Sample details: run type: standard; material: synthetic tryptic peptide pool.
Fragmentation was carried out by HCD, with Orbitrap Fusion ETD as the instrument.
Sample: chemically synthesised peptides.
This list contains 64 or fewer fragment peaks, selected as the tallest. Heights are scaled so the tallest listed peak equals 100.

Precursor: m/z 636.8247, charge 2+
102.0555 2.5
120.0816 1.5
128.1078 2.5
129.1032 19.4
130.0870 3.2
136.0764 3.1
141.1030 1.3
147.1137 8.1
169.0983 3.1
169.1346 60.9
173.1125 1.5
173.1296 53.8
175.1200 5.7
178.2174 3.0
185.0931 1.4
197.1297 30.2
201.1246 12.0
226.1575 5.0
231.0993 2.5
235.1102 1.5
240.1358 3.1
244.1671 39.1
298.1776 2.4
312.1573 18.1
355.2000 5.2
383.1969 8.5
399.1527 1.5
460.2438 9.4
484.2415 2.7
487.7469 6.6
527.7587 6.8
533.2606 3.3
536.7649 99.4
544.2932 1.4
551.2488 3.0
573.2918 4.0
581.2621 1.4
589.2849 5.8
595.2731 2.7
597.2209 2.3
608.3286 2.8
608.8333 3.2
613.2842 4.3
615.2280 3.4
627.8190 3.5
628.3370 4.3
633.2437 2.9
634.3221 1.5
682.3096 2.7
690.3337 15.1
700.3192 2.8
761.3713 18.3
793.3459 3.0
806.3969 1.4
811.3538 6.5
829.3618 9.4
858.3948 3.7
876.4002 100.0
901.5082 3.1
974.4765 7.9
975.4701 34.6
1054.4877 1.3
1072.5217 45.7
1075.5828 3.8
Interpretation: SIPVDATESEPK
Confidence: 99%
Mods: none | Calculated monoisotopic mass: 1271.6245 Da | Precursor neutral mass: 1271.635 Da | Termini: one end was not made by the enzyme
Fragment assignments: 147.1137 y(1), 244.1671 y(2), 460.2438 y(4), 589.2849 y(5), 690.3337 y(6), 761.3713 y(7), 876.4002 y(8), 975.4701 y(9), 1072.5217 y(10), 536.7649 y(10)^2, 201.1246 b(2), 298.1776 b(3), 129.1032 y(1)-H2O, 130.0870 y(1)-NH3, 226.1575 y(2)-H2O, 355.2000 y(3)-H2O, 858.3948 y(8)-H2O, 527.7587 y(10)-H2O^2, 173.1296 a(2), 627.8190 precursor-H2O^2, 169.1346 int PV-CO, 197.1297 int PV, 231.0993 int TE, 312.1573 int PVD, 383.1969 int PVDA, 484.2415 int PVDAT, 613.2842 int PVDATE, 102.0555 immonium E